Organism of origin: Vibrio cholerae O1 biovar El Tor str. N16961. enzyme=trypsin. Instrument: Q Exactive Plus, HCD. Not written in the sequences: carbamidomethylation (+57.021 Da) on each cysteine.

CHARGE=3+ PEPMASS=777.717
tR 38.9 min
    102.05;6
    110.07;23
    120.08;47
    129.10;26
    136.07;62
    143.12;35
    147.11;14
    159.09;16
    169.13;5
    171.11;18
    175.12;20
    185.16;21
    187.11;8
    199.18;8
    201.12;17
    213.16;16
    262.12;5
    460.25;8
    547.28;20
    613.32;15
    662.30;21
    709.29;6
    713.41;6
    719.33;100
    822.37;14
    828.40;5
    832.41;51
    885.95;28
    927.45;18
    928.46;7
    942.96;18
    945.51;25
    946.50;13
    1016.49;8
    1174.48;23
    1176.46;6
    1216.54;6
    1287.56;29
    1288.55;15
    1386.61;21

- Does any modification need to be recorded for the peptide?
  No modification to report.

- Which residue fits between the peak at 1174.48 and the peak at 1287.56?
  Spacing 113.08 -> leucine or isoleucine (L/I), residue mass 113.08.

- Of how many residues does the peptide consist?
  Number of residues: 22.

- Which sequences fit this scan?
  GIEDAAMEHGYLVLLGDSGQQK [99%]

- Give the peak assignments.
  Imm-E 102.05
Imm-H 110.07
y1-H2O 129.10
Imm-Y 136.07
a2 143.12
y1 147.11
b2 171.11
internal LV-CO 185.16
internal LV 213.16
y4 460.25
y5 547.28
y6 662.30
y7 719.33
y8 832.41
y9-NH3 928.46
y19++ 1016.49
b11 1174.48
b12 1287.56

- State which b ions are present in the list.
  b2, b11 and b12.

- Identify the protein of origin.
  HTH-type transcriptional repressor CytR (VC_2677, Q9KNQ4), residues 80 to 101.

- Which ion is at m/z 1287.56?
  The ion b12 accounts for m/z 1287.56: the first 12 residues (GIEDAAMEHGYL), charge 1+.

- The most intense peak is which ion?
  The ion y7 gives the peak at m/z 719.33; it corresponds to the last 7 residues (GDSGQQK), charge 1+.